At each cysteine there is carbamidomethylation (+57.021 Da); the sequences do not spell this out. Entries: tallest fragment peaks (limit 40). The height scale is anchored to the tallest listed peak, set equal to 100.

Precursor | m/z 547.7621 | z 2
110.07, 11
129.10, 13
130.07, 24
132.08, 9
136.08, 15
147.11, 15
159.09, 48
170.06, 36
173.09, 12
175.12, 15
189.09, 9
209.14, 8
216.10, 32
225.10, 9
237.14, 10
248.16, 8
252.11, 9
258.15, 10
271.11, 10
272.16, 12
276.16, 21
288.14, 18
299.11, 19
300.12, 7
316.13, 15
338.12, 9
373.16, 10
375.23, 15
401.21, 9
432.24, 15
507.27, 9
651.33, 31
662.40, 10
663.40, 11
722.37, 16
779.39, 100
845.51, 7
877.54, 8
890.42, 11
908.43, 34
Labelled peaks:
* 159.09 = imm(W)
* 175.12 = y1
* 288.14 = a2
* 316.13 = b2
* 373.16 = b3
* 507.27 = y4
* 651.33 = y6
* 722.37 = y7
* 779.39 = y8
* 890.42 = y9-H2O
* 908.43 = y9
Putative peptide: WEGAGSFNAR (confidence 0.99)
Chemical formula: C48H67N15O15 | Calculated monoisotopic mass: 1093.4941 Da | Matched intensity: 44% | Bonds covered: 6 of 9 | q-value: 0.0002 | Source protein: Aminopeptidase (RAK27_08265, A0AAW9JPS3) | Location: 232-241 | Organism: Carnobacterium maltaromaticum | Precursor neutral mass: 1093.510 Da | Order not shown by the fragments: G5-S6, F7-A9

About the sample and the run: Recorded for this sample: material: bacterial cells; medium: meat simulation medium; time: exponential growth phase. Protease for the digest: trypsin. Fragment spectra were generated by HCD and measured on Q Exactive HF-X.